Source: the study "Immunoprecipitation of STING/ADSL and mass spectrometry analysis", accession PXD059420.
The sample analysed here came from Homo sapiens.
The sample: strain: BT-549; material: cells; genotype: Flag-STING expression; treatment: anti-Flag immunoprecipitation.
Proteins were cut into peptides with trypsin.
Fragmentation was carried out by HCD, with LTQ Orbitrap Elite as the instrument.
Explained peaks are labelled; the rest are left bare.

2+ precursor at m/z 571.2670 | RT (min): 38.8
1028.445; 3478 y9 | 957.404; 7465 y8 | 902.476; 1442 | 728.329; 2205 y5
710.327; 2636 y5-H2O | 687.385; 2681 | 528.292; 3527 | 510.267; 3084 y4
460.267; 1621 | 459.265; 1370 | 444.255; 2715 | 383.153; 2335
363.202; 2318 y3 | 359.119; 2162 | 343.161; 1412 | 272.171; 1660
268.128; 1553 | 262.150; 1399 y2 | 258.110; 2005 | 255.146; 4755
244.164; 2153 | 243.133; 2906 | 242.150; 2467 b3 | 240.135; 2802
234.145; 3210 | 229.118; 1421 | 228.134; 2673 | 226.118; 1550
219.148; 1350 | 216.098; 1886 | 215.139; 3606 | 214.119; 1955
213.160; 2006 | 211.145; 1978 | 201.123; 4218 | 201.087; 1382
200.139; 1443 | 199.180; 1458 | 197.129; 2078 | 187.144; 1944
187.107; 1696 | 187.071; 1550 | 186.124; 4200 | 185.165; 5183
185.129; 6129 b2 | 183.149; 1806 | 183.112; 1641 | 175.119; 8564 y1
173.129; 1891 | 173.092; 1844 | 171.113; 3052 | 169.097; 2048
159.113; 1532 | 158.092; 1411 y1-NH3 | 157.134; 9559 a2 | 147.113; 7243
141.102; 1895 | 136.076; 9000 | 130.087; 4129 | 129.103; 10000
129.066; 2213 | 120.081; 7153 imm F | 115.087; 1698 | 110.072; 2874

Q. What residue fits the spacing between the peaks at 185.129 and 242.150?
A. The residue matching the gap of 57.021 is glycine (G), residue mass 57.021.

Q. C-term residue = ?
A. Arginine, i.e. R.

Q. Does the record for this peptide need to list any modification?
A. The answer is yes: dioxidation on W6.

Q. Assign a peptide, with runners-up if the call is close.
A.
1) LAGGDW(+31.99)FTSR - 0.90

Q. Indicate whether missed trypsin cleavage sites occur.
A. Missed cleavages: none.